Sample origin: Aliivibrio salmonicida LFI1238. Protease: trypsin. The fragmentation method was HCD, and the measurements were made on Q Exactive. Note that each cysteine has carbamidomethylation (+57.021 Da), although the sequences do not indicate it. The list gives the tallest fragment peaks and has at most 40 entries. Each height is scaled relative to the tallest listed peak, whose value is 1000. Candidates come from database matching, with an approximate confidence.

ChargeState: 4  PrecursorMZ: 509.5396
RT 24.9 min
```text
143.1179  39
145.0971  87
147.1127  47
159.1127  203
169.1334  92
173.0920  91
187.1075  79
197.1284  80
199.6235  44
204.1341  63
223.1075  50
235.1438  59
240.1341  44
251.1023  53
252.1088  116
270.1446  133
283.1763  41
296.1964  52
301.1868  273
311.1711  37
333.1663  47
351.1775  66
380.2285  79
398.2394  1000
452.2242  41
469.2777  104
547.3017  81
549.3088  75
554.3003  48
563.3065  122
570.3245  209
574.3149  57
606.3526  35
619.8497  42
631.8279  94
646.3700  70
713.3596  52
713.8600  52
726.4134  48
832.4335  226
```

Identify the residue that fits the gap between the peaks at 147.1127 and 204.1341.
The difference is 57.0214, which corresponds to glycine (G), residue mass 57.0215.

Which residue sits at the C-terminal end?
Lysine (K).

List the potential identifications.
#1 HNVTKPVVSYIAGVTAPPGK	99%

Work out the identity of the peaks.
- y1, 147.1127
- y2, 204.1341
- y3, 301.1868
- y4, 398.2394
- y4^2, 199.6235
- y5, 469.2777
- y5^2, 235.1438
- y6, 570.3245
- y8, 726.4134
- b2, 252.1088
- b3, 351.1775
- b4, 452.2242
- b10^2, 563.3065
- b11^2, 619.8497
- y2-NH3, 187.1075
- y3-H2O, 283.1763
- y4-H2O, 380.2285
- b3-H2O, 333.1663
- b10-H2O^2, 554.3003
- int(TA-CO), 145.0971
- int(PV-CO), 169.1334
- int(TA), 173.0920
- int(PV), 197.1284
- int(SY-CO), 223.1075
- int(SY), 251.1023
- int(TAP), 270.1446
- int(PVV), 296.1964

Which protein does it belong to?
Succinate--CoA ligase [ADP-forming] subunit alpha (sucD, B6EHV7), residues 224 to 243.

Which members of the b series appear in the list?
b2, b3, b4, b10 and b11.